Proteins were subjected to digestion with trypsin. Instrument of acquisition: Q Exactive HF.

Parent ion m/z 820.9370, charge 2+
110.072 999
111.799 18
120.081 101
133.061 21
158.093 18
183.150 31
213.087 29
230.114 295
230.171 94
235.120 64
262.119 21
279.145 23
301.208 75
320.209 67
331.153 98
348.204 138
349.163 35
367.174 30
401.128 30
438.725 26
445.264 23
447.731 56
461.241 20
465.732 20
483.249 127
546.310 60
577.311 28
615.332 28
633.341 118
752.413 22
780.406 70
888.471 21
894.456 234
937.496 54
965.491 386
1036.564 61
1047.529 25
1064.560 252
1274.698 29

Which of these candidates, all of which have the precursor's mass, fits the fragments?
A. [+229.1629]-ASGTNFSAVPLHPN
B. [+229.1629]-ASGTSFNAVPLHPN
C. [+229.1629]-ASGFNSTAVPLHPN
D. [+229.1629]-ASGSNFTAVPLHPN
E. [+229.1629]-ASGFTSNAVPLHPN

It is B, [+229.1629]-ASGTSFNAVPLHPN. b and y ions matched: 11 for A, 13 for B, 10 for C, 10 for D and 11 for E.

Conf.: 99%
Interpreted peaks:
110.072	imm H
120.081	imm F
133.061	y1+
213.087	y2-NH3+
230.114	y2+
230.171	tag ion
235.120	int(HP)
262.119	int(FN)
301.208	b1+
348.204	int(PLH)
349.163	y3-H2O+
367.174	y3+
445.264	b3+
546.310	b4+
577.311	y5+
615.332	b5-H2O+
633.341	b5+
752.413	a6+
780.406	b6+
894.456	b7+
937.496	a8+
965.491	b8+
1036.564	a9+
1047.529	b9-NH3+
1064.560	b9+
1274.698	b11+